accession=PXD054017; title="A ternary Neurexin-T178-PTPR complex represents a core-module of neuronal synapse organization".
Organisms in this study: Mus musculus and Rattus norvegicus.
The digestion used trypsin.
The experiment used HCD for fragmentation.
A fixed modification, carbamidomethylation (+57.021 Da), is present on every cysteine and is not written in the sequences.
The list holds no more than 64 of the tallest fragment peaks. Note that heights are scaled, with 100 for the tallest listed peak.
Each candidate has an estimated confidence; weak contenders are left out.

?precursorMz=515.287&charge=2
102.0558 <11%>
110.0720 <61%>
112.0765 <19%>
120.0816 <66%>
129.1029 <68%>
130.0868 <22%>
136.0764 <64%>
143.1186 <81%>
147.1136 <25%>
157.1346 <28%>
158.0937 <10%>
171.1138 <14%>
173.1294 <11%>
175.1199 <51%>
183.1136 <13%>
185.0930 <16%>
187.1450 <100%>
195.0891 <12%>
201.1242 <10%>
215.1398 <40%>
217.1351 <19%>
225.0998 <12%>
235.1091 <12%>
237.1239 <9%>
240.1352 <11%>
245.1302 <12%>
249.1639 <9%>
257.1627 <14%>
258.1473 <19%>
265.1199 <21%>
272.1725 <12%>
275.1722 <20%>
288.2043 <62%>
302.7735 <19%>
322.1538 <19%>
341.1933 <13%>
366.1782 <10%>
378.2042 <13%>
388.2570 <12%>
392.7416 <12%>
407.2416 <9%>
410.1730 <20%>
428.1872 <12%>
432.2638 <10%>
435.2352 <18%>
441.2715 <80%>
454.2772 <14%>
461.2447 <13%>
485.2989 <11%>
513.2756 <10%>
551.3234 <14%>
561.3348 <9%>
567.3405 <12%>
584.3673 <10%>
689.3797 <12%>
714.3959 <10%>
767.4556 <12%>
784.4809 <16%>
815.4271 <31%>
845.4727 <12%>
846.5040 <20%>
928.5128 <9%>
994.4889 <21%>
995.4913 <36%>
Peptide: TLYTYIQK
Conf.: very strong
Modifications: none
Share of listed intensity explained: 31%
Bonds covered: 7 of 7
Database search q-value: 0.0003
Taxon: Rattus norvegicus
Observed mass: 1028.559 Da
Order not fixed by the main ion series: none
Matched peaks: {"129.10": "y1-H2O", "130.09": "y1-NH3", "136.08": "Y immonium", "147.11": "y1", "187.15": "a2", "215.14": "b2", "257.16": "y2-H2O", "258.15": "y2-NH3", "275.17": "y2", "378.20": "b3", "388.26": "y3", "461.24": "b4-H2O", "551.32": "y4", "815.43": "y6", "928.51": "y7"}